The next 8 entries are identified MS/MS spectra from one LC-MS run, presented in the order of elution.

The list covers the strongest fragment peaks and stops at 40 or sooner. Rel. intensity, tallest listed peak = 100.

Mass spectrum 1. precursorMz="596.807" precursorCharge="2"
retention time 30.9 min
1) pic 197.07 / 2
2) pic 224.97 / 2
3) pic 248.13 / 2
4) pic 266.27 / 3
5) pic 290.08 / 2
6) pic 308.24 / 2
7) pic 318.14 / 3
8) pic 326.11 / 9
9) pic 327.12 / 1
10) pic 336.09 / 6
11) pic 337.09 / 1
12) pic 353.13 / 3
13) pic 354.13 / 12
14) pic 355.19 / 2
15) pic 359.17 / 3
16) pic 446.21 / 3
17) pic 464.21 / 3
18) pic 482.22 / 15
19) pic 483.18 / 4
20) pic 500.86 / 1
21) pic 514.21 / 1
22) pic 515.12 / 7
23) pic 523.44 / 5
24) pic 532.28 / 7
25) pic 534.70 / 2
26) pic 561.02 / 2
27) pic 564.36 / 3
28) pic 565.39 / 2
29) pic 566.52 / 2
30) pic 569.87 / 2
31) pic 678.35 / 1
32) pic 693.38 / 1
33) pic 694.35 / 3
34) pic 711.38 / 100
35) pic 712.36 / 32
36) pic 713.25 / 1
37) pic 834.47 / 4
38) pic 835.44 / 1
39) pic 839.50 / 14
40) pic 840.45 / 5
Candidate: [+42.0106]-SSHKPVRPNE (99%)
Peak labels: y3 at 359.17 | y4 at 515.12 | y6 at 711.38 | y7 at 839.50 | y9^2+ at 532.28 | b3 at 354.13 | b4 at 482.22 | b6 at 678.35 | b7 at 834.47 | y6-18 at 693.38 | y6-17 at 694.35 | b3-18 at 336.09 | b4-18 at 464.21 | a3 at 326.11 | b3 iso1 at 355.19 | b4 iso1 at 483.18 | y6 iso1 at 712.36 | b7 iso1 at 835.44 | y7 iso1 at 840.45

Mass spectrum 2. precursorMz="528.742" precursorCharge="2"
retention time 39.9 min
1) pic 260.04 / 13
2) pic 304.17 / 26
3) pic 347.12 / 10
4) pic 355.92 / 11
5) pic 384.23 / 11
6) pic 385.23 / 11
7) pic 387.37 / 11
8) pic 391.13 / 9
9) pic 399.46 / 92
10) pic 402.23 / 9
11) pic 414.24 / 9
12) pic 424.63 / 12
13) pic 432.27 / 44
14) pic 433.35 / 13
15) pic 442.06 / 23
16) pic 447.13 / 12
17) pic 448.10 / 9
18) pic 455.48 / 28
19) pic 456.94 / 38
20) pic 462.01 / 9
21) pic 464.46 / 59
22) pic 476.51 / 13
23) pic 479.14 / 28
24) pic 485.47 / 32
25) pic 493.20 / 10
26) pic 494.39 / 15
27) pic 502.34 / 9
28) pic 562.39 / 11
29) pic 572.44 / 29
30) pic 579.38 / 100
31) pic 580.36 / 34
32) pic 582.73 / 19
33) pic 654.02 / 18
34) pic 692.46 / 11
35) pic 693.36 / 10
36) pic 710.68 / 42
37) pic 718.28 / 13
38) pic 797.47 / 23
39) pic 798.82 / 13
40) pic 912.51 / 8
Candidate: SGDSMFKRE (99%)
Peak labels: y2 at 304.17 | y3 at 432.27 | y4 at 579.38 | y5^2+ at 355.92 | y6 at 797.47 | y6^2+ at 399.46 | y7 at 912.51 | y7^2+ at 456.94 | y8^2+ at 485.47 | b3 at 260.04 | b4 at 347.12 | y3-18 at 414.24 | y3 iso1 at 433.35 | y4 iso1 at 580.36

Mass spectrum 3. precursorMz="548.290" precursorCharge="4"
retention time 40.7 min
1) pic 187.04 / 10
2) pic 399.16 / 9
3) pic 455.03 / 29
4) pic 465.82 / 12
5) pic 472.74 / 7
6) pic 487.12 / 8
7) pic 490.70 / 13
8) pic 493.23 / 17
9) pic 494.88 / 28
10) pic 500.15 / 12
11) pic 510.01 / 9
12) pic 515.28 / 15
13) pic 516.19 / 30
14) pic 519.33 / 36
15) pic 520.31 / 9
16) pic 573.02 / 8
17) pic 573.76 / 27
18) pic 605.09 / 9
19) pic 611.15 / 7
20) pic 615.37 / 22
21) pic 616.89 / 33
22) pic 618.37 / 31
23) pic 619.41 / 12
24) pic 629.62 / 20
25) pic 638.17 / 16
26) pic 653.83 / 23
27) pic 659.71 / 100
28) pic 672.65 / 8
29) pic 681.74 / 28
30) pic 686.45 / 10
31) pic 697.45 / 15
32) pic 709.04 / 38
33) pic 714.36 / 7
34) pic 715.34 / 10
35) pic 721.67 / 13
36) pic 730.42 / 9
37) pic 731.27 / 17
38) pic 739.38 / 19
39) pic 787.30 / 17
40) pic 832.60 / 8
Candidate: TLKANADDSEGKQTLVSKRE (99%)
Peak labels: y4 at 519.33 | y5 at 618.37 | y6 at 731.27 | y7 at 832.60 | y10^2+ at 573.76 | y11^2+ at 638.17 | y13^2+ at 739.38 | y13^3+ at 493.23 | y17^3+ at 616.89 | y18^3+ at 659.71 | b7 at 714.36 | y12-18^2+ at 672.65 | a2 at 187.04 | y12^2+ or b19^3+ at 681.74 | b7-17 or y19^3+ at 697.45 | b15^2+ or y14-18^2+ at 787.30 | y4 iso1 at 520.31 | y5 iso1 at 619.41

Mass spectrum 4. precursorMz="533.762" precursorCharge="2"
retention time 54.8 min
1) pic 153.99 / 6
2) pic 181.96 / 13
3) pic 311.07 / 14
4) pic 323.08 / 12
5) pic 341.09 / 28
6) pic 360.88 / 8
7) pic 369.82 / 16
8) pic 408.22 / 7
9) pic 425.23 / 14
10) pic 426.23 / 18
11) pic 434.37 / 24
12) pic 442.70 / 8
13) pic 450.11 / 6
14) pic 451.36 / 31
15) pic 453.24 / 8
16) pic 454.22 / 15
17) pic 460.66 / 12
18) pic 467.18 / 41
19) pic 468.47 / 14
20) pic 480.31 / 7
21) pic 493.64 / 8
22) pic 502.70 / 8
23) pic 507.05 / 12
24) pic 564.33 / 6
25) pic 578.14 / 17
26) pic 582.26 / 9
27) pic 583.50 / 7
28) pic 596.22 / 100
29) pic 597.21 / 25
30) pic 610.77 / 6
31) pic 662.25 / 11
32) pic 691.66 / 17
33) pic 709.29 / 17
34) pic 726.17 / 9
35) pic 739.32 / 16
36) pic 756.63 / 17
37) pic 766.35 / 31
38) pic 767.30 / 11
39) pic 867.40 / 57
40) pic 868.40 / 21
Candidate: QATGLERYE (99%)
Peak labels: y2 at 311.07 | y3 at 467.18 | y4 at 596.22 | y5 at 709.29 | y6 at 766.35 | y7 at 867.40 | y7^2+ at 434.37 | y3-17 at 450.11 | b2-18 at 181.96 | b4-17 at 341.09 | b5-18 at 453.24 | b5-17 at 454.22 | b6-18 at 582.26 | b7-17 at 739.32 | b8-18^2+ at 451.36 | y8-18^2+ or b8^2+ at 460.66 | y4 iso1 at 597.21 | y6 iso1 at 767.30 | y7 iso1 at 868.40

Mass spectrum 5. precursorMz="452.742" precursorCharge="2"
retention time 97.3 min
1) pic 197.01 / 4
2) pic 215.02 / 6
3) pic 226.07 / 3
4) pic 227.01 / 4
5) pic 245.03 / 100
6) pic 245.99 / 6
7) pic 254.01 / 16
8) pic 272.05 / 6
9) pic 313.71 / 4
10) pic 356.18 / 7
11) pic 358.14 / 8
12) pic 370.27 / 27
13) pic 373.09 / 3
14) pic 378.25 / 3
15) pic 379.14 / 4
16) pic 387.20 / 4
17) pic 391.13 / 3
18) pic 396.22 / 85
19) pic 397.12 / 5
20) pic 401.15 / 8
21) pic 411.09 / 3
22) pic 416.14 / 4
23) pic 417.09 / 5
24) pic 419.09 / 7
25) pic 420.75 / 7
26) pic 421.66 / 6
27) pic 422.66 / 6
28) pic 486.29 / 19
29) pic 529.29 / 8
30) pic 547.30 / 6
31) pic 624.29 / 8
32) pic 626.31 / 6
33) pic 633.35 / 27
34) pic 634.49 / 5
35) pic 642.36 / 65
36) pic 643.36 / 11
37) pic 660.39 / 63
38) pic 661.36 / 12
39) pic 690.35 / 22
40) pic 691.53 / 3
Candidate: [+42.0106]-ATGFKLPE (99%)
Peak labels: y2 at 245.03 | y3 at 358.14 | y4 at 486.29 | y5 at 633.35 | y6 at 690.35 | y7^2+ at 396.22 | b2 at 215.02 | b3 at 272.05 | b4 at 419.09 | b5 at 547.30 | b6 at 660.39 | b2-18 at 197.01 | b3-18 at 254.01 | b4-18 at 401.15 | b5-18 at 529.29 | b6-18 at 642.36 | b7-18^2+ at 370.27 | a4 at 391.13 | y5 iso1 at 634.49 | b6-18 iso1 at 643.36 | b6 iso1 at 661.36 | y6 iso1 at 691.53

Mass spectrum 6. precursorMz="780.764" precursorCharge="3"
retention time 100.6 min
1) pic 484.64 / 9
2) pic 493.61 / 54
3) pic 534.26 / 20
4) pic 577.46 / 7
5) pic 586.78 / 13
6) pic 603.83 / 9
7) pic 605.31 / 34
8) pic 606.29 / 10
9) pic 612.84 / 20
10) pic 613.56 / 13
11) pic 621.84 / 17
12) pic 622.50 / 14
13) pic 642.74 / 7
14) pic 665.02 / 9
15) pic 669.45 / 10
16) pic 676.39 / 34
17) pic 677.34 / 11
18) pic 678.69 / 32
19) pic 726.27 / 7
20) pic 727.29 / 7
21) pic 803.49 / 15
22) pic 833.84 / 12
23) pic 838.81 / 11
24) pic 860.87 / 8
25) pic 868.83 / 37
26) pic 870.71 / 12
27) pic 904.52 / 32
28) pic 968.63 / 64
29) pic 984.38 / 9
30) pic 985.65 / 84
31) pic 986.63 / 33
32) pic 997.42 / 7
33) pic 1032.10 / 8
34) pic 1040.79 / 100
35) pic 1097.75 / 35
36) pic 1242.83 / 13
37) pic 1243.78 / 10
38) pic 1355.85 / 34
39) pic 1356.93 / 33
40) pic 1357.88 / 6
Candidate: ASSILIDRDLSALPIVAAKGSNE (90%)
Peak labels: y5 at 534.26 | y6 at 605.31 | y7 at 676.39 | y10 at 985.65 | y10^2+ at 493.61 | b11^2+ at 586.78 | b12 at 1242.83 | b12^2+ at 621.84 | b13 at 1355.85 | b13^2+ at 678.69 | b17^2+ at 868.83 | b20^3+ at 665.02 | b11-18^2+ at 577.46 | b12-18^2+ at 612.84 | b13-18^2+ at 669.45 | y6 iso1 at 606.29 | y7 iso1 at 677.34 | y10 iso1 at 986.63 | b12 iso1 at 1243.78 | b13 iso1 at 1356.93

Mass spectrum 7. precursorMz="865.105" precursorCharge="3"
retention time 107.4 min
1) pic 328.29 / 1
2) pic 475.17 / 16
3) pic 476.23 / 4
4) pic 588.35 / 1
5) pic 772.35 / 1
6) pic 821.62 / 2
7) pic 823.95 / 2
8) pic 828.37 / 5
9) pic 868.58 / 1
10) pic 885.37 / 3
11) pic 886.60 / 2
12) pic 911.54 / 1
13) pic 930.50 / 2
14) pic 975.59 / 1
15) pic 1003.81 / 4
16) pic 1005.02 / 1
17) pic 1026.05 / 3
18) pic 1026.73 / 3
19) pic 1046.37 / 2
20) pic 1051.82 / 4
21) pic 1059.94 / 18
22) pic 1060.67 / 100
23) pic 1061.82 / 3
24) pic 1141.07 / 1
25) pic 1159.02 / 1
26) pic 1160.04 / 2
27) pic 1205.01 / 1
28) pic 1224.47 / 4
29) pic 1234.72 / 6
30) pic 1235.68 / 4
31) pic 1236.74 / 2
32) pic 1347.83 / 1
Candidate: ANEDITQIPKVYGLC[+57.0215]RFIPTEE (90%)
Peak labels: y4 at 475.17 | y17^2+ at 1026.05 | b8 at 885.37 | b17^2+ at 1003.81 | b18^2+ at 1059.94 | y4 iso1 at 476.23

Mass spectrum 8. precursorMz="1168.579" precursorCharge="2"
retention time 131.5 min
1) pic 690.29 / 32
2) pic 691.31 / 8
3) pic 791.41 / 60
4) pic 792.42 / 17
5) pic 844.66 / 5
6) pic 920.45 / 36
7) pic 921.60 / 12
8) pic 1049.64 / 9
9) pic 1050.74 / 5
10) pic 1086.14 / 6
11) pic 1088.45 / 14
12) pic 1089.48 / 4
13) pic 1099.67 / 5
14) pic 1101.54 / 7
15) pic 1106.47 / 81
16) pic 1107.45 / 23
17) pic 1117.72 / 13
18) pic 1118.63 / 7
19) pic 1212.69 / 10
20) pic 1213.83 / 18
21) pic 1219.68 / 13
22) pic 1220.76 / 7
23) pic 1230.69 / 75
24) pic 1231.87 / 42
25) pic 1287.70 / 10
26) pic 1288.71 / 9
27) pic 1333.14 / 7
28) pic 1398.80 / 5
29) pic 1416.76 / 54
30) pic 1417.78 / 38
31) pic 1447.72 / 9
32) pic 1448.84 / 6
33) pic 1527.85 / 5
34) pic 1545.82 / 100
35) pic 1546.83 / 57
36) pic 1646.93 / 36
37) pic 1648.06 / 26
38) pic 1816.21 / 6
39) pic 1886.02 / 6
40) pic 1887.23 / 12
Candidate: [+42.0106]-SVASKNLFDLLGEETPAATTTE (85%)
Peak labels: y7 at 690.29 | y8 at 791.41 | y9 at 920.45 | y10 at 1049.64 | y11 at 1106.47 | y12 at 1219.68 | y14 at 1447.72 | b10 at 1117.72 | b11 at 1230.69 | b12 at 1287.70 | b13 at 1416.76 | b14 at 1545.82 | b15 at 1646.93 | b18 at 1886.02 | y11-18 at 1088.45 | b10-18 at 1099.67 | b11-18 at 1212.69 | b13-18 at 1398.80 | b14-18 at 1527.85 | b21-18^2+ at 1086.14 | y7 iso1 at 691.31 | y8 iso1 at 792.42 | y9 iso1 at 921.60 | y10 iso1 at 1050.74 | y11-18 iso1 at 1089.48 | y11 iso1 at 1107.45 | b10 iso1 at 1118.63 | y12 iso1 at 1220.76 | b11 iso1 at 1231.87 | b12 iso1 at 1288.71 | b13 iso1 at 1417.78 | y14 iso1 at 1448.84 | b14 iso1 at 1546.83 | b15 iso1 at 1648.06

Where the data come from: Organism of origin: Schizosaccharomyces pombe OY26. The sample: strain: oy26; material: whole cell lysate; extract: in-gel digest with GluC. The proteins were cleaved with Glu-C. Instrument = LTQ Orbitrap Elite; fragmentation = CID. Fragment m/z values are accurate only to about 0.5.